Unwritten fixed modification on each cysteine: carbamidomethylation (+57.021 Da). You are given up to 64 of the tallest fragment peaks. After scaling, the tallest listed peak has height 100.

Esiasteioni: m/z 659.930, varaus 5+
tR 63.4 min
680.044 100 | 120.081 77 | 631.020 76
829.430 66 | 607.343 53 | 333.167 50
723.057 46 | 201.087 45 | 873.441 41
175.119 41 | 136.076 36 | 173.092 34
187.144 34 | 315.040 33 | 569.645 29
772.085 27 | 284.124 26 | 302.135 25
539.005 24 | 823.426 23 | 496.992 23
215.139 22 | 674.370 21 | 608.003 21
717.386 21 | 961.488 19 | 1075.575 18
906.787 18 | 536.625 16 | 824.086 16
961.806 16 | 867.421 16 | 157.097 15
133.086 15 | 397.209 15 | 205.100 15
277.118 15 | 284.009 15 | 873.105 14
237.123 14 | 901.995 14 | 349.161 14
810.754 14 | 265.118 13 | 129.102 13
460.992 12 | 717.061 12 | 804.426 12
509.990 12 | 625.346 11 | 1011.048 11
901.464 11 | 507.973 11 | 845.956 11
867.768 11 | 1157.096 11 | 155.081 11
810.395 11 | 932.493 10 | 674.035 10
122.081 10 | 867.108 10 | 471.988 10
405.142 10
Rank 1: AETLYTMGDFEFALVFYHRGYKLRPDR, 90%
Modified residues: none
Monoisotopic mass: 3294.6284 Da
Intensity explained: 63%
Bond coverage: 13 of 26
Species: Homo sapiens
Order not shown by the fragments: A1-E2, L4-Y5, G8-D9, F16-D26
Ion assignments:
680.04,y16+++
120.08,immonium F
631.02,y15+++
829.43,y20+++
607.34,y14+++
723.06,y17+++
201.09,b2
873.44,y21+++ isotope
175.12,y1
136.08,immonium Y
173.09,a2
187.14,int(TL-CO)
569.65,y13+++
772.09,y18+++
284.12,b3-H2O
302.14,b3
215.14,int(TL)
1075.58,y17-NH3++
906.79,y22+++
536.63,y12+++
397.21,b4-H2O
277.12,int(FE)
873.11,y21+++
237.12,int(YT-CO)
902.00,y14-NH3++
265.12,int(YT)
804.43,y12++
1011.05,y16-NH3++
405.14,int(TMGD)

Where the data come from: The biological source of the sample is Homo sapiens. Protease: trypsin. Fragmentation was done with HCD.